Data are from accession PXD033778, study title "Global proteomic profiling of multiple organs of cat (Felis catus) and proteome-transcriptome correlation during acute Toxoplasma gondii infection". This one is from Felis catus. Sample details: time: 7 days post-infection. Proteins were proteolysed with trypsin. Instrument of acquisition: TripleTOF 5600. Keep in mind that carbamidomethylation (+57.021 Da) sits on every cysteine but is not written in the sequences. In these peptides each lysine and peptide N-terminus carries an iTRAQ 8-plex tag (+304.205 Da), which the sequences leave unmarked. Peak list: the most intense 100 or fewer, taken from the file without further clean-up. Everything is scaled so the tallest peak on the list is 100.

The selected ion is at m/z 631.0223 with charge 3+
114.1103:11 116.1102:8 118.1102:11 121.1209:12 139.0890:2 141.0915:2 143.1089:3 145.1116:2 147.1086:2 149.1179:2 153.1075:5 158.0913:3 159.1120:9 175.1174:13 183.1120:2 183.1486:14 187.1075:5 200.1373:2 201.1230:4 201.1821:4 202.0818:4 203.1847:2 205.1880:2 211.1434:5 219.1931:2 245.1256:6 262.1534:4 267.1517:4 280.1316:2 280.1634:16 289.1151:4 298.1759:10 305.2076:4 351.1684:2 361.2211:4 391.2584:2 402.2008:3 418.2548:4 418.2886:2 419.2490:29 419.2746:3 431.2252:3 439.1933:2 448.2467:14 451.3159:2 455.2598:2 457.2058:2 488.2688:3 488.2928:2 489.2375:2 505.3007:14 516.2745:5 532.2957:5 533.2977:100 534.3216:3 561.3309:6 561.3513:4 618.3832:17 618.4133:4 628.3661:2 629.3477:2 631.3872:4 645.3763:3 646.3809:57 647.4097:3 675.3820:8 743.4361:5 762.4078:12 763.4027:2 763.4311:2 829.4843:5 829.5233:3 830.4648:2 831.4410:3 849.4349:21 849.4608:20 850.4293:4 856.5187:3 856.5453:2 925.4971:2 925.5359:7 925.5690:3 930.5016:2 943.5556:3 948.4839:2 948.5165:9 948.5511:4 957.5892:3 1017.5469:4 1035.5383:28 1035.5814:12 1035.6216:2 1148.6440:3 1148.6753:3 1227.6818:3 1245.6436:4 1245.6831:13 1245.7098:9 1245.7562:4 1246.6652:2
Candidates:
1. NNLPISVSSNISVSR, 99%
PTMs: only the fixed ones; Elemental formula: C73[13C]7H139N24[15N]O27; Precursor error: -1.4 ppm; Cleavages seen: 14 of 14; Observed mass: 1890.045 Da
Interpreted peaks: 175.1174 is y1; 262.1534 is y2; 361.2211 is y3; 448.2467 is y4; 561.3309 is y5; 675.3820 is y6; 762.4078 is y7; 849.4349 is y8; 948.5165 is y9; 1035.5383 is y10; 1148.6440 is y11; 1245.6831 is y12; 419.2490 is b1; 533.2977 is b2; 646.3809 is b3; 743.4361 is b4; 856.5187 is b5; 943.5556 is b6; 158.0913 is y1-17; 245.1256 is y2-17; 431.2252 is y4-17; 831.4410 is y8-18; 930.5016 is y9-18; 1017.5469 is y10-18; 1227.6818 is y12-18; 516.2745 is b2-17; 628.3661 is b3-18; 629.3477 is b3-17; 925.5359 is b6-18; 391.2584 is a1; 505.3007 is a2; 618.3832 is a3; 159.1120 is internal SV-28; 183.1120 is internal IS-18; 183.1486 is internal LP-28; 187.1075 is internal SV; 201.1230 is internal IS; 202.0818 is internal SN; 211.1434 is internal LP; 280.1634 is internal PIS-18; 289.1151 is internal SSN; 298.1759 is internal PIS; 402.2008 is internal SSNI; 114.1103 is reporter; 116.1102 is reporter; 118.1102 is reporter; 121.1209 is reporter